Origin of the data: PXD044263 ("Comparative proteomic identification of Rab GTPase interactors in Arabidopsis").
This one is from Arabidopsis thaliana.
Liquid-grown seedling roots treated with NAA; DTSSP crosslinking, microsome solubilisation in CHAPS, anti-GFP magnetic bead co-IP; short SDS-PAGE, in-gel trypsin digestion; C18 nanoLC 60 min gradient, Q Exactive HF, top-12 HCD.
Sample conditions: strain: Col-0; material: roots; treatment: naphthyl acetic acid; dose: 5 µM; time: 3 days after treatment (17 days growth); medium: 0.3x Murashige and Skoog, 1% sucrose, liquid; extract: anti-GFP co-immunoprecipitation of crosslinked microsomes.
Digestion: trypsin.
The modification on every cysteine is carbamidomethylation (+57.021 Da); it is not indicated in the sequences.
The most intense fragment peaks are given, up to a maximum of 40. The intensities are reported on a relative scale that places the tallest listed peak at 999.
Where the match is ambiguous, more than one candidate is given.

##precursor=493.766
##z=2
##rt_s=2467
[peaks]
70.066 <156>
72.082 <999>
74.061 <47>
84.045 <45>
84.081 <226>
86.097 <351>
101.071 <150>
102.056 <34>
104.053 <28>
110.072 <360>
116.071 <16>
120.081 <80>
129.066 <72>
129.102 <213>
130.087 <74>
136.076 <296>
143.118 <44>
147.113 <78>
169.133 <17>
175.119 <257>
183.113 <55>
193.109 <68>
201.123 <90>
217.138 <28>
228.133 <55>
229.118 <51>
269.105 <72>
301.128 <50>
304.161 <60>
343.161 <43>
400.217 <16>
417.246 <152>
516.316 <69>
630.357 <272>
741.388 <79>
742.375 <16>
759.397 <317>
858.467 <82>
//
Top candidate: GAVENVLER
Confidence: near certain, 99%
Alternatives: none
Mods: none | Chemical formula: C41H71N13O15 | Measured neutral mass: 985.517 Da
Fragment assignments: imm(V) 72.082 | imm(E-H2O) 84.045 | imm(L/I) 86.097 | a2 101.071 | imm(E) 102.056 | b2 129.066 | y1 175.119 | VE-CO internal 201.123 | b3 228.133 | VE internal 229.118 | y2 304.161 | VEN internal 343.161 | y3-NH3 400.217 | y3 417.246 | y4 516.316 | y5 630.357 | y6-H2O 741.388 | y6-NH3 742.375 | y6 759.397 | y7 858.467